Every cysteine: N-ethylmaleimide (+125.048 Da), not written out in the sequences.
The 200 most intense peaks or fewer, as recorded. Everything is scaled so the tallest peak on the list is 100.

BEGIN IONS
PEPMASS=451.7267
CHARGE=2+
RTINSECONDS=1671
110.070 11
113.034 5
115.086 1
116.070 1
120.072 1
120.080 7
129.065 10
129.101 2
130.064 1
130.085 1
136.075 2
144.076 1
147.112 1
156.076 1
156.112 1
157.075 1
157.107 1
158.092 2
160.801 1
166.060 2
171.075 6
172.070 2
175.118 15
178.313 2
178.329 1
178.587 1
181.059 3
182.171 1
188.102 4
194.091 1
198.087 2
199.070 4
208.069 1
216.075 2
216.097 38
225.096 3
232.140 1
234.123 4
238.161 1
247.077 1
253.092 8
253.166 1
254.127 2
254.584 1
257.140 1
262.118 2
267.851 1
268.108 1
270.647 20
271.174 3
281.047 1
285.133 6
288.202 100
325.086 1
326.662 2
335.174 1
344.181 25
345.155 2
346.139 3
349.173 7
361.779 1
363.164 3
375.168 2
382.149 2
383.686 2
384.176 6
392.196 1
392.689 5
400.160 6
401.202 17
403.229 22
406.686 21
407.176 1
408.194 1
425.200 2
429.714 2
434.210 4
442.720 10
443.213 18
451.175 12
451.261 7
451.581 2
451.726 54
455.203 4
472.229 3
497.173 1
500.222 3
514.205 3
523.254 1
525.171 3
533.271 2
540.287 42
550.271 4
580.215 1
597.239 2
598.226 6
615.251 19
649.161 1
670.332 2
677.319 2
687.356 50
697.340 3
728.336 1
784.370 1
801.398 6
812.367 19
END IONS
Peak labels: Imm-H 110.070, Imm-F 120.080, y1-H2O 157.107, y1-NH3 158.092, y1 175.118, a2 188.102, b2-H2O 198.087, b2-NH3 199.070, b2 216.097, internal HD-CO 225.096, internal NF-CO 234.123, internal HD 253.092, internal FH-CO 257.140, internal NF 262.118, y4^2+ 270.647, y2-NH3 271.174, internal FH 285.133, y2 288.202, a3 335.174, y5^2+ 344.181, b3-H2O 345.155, b3-NH3 346.139, b3 363.164, y6-H2O^2+ 392.196, y6-NH3^2+ 392.689, internal FHD 400.160, y6^2+ 401.202, y3 403.229, prec-H2O^2+ 442.720, prec-NH3^2+ 443.213, prec^2+ 451.726, a4 472.229, b4 500.222, internal NFHD 514.205, y4 540.287, b5-H2O 597.239, b5-NH3 598.226, b5 615.251, y5-NH3 670.332, y5 687.356, b6 728.336, y6-NH3 784.370, y6 801.398
Best match: TNFHDIR - very high, 99%
Mods: none; Chemical formula: C39H59N13O12; Calculated monoisotopic mass: 901.4406 Da; Bonds covered: 6 of 6

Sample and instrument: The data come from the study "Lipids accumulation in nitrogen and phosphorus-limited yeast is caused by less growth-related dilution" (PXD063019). The study's record names Yarrowia lipolytica and Rhodotorula toruloides. Experimental condition: strain: IFO0880; material: cells; method: label-free data-dependent acquisition, Orbitrap Fusion Lumos. enzyme=trypsin. Peptide fragmentation: HCD.